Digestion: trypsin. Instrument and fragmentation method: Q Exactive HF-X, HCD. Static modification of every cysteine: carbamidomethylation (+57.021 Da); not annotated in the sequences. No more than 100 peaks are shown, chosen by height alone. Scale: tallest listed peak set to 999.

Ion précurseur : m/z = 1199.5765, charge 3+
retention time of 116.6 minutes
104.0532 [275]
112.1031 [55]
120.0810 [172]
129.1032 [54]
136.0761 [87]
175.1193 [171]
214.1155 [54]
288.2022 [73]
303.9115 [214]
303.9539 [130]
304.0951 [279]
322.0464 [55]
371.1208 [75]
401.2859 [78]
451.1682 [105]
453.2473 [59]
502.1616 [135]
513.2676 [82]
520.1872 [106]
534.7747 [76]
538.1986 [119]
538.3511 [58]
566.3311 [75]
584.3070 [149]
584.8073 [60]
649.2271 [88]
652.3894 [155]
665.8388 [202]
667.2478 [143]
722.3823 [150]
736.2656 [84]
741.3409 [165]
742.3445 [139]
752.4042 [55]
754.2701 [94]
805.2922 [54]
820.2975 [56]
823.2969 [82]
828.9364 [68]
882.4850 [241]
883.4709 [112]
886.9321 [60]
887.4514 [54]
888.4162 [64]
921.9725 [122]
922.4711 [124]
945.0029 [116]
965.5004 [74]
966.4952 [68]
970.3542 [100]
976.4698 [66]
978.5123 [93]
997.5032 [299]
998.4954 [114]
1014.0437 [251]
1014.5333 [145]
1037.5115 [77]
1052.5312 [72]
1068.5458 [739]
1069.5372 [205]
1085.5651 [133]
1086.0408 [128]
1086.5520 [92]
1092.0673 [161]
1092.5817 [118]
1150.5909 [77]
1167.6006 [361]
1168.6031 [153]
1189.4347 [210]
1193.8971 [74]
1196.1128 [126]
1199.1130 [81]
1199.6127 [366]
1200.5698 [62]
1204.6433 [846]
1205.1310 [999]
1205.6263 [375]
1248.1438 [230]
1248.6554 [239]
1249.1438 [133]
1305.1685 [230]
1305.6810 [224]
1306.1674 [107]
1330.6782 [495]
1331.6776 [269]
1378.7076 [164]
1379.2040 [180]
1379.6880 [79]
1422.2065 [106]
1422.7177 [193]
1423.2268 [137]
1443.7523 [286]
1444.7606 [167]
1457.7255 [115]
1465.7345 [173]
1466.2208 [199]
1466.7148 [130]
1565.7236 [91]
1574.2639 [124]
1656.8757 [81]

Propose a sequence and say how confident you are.
1. DGMFSESSFNSPQGVAIADNVIYVADTENHLIR, probability 99%

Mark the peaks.
immonium M at 104.05, immonium F at 120.08, immonium Y at 136.08, y1 at 175.12, y2 at 288.20, b3 at 304.10, y3 at 401.29, b4 at 451.17, internal-PQGVA at 453.25, b5-H2O at 520.19, y9++ at 534.77, b5 at 538.20, y4 at 538.35, internal-PQGVAI at 566.33, y10++ at 584.31, y10++ isotope at 584.81, b6-H2O at 649.23, y5 at 652.39, y11++ at 665.84, b6 at 667.25, y12++ at 722.38, b7-H2O at 736.27, b7 at 754.27, b8-H2O at 823.30, y14++ at 828.94, y7 at 882.49, y16++ at 921.97, y16++ isotope at 922.47, b9-H2O at 970.35, y17++ at 978.51, y8 at 997.50, y18++ at 1014.04, y9 at 1068.55, y20++ at 1092.07, y10-NH3 at 1150.59, y10 at 1167.60, y10 isotope at 1168.60, b11 at 1189.43, precursor-NH3+++ at 1193.90, y22-NH3++ at 1196.11, y22++ at 1204.64, y23++ at 1248.14, y23++ isotope at 1248.66, y24++ at 1305.17, y24++ isotope at 1305.68, y11 at 1330.68, y11 isotope at 1331.68, y25++ at 1378.71, y25++ isotope at 1379.20, y26++ at 1422.21, y26++ isotope at 1422.72, y26++ 2nd isotope at 1423.23, y12 at 1443.75, y12 isotope at 1444.76, y27++ at 1465.73, y14 at 1656.88

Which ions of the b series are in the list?
b3, b4, b5, b6, b7 and b11.